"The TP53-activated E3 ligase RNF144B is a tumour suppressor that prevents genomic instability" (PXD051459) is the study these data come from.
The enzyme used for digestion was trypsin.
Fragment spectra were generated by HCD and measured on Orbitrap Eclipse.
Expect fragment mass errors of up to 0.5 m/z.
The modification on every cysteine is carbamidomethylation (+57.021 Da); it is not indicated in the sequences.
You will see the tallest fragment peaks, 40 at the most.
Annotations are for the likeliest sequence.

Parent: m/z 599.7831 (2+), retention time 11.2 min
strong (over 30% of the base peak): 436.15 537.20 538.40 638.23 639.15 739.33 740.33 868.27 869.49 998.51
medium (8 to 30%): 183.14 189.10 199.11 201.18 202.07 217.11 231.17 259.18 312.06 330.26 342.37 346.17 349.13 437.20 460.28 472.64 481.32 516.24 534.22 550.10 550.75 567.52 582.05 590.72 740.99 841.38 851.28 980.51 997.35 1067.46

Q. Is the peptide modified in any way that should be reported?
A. No reportable modification.

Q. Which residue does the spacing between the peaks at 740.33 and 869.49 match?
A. The gap equals 129.16 and corresponds to glutamate (E), which has a residue mass of 129.04.

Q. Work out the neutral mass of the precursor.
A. It comes to 1197.552 Da, via (m/z − 1.00728) × 2.

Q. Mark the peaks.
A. 342.37: y7++, 740.33: y8 +G, 869.49: y9 +E, 998.51: y10 +E, 201.18: b2 +SL, 516.24: b5 +EEG, 851.28: b8 +TFS, 980.51: y10-H2O, 183.14: b2-H2O, 330.26: b3 or y4-H2O, 590.72: precursor-H2O++

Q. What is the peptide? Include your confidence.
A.
* SLEEGTFSGSGK (confidence 98%)

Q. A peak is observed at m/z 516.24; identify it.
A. m/z 516.24 is assigned as b5, that is, the first 5 residues (SLEEG), charge 1+.

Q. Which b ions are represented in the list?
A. b2, b5 and b8.

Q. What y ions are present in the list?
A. y7, y8, y9 and y10.

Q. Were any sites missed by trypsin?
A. None were missed.